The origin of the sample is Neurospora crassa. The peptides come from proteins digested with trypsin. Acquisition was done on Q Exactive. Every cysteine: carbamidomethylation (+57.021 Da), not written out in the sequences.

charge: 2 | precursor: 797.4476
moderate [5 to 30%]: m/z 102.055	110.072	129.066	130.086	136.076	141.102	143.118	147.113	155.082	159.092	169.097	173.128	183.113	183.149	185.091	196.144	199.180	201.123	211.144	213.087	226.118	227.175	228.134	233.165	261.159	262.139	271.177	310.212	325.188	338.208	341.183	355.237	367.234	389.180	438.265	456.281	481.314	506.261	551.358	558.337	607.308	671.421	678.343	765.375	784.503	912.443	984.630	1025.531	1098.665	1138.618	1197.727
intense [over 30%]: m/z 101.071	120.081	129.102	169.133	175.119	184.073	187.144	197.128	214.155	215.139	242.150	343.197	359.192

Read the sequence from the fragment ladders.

Precursor m/z 797.4476, charge 2+, neutral mass 1592.881 Da.

y series, read from the C-terminus, starting from water plus a proton (19.018):
y1 147.113: +128.095 = K
y2 262.139: +115.026 = D
y3 359.192: +97.053 = P
y4 506.261: +147.069 = F
y5 607.308: +101.047 = T
y6 678.343: +71.035 = A
y7 765.375: +87.032 = S
y8 912.443: +147.068 = F
y9 1025.531: +113.088 = L/I
y10 1138.618: +113.087 = L/I
How far from the last y ion to MH+? 455.27 = a stretch that the mass alone does not identify

b series, reading in from the N-terminus, initial value a proton (1.007):
b2 215.139: +214.132 = a gap, perhaps L/I + T
b3 343.197: +128.058 = Q
b4 456.281: +113.084 = L/I

These singly charged ions give only part of the sequence: [214.132]QLLLFSATFPDK. Each L may be isoleucine.

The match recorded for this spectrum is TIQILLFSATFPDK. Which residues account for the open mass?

214.132 Da is TI, whose residues add up to 214.132.
Whole peptide: calculated 1592.881 Da, measured 1592.881.

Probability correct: 99%
Fragment annotation:
187.144	a2
359.192	y3
343.197	b3
120.081	Imm-F
101.071	Imm-Q
197.128	b2-H2O
215.139	b2
129.102	y1-H2O
242.150	int IQ
214.155	int IQ-CO
147.113	y1
912.443	y8
506.261	y4
765.375	y7
1025.531	y9
456.281	b4
227.175	int IL
1138.618	y10
199.180	int IL-CO
130.086	y1-NH3
262.139	y2
213.087	int PD
607.308	y5
341.183	y3-H2O
678.343	y6
551.358	b5-H2O
325.188	b3-H2O
261.159	int LF
438.265	b4-H2O
185.091	int PD-CO
233.165	int LF-CO